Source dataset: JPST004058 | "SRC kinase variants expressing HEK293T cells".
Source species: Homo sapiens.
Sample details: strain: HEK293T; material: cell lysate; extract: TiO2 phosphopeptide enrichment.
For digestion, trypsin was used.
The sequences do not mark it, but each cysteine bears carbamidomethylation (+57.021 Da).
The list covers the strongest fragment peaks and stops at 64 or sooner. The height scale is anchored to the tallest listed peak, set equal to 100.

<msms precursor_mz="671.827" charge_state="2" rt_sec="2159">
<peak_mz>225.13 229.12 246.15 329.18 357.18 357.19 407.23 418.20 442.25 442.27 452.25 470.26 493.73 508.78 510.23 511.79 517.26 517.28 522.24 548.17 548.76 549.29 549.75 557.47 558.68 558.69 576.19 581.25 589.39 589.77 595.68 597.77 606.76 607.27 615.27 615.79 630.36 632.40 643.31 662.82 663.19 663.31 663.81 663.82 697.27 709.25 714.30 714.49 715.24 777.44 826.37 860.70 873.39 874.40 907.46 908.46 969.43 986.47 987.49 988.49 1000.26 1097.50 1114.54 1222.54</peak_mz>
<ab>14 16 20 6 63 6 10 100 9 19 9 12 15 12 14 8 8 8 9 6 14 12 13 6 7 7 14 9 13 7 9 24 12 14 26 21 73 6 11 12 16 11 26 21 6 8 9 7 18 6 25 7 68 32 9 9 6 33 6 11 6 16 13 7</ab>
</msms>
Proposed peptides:
- LDQIY[Phospho]LVNER 0.99
Calculated mass: 1341.6330 Da; Explained intensity: 54%; Source protein: E1A-binding protein p400 (EP400, Q96L91); Position in protein: 1750-1759; Protein's organism: Homo sapiens; Order taken from the database: N8-R10
Labelled peaks:
- y3 +NER, 418.20
- y4 +V, 517.28
- y5 +L, 630.36
- y6 +Y[Phospho], 873.39
- y7 +I, 986.47
- y7^2, 493.73
- y8 +Q, 1114.54
- y9^2 +D, 615.27
- b2 +LD, 229.12
- b3 +Q, 357.18
- b4 +I, 470.26
- b6 +Y[Phospho]L, 826.37
- y7-NH3, 969.43
- y8-NH3, 1097.50
- y8-H2O^2, 548.76
- y9-NH3^2, 606.76
- b4-H2O, 452.25
- a3, 329.18
- a4, 442.27
- precursor-H2O^2, 662.82
- precursor-NH3^2, 663.31
- y9-NH3^2 iso1, 607.27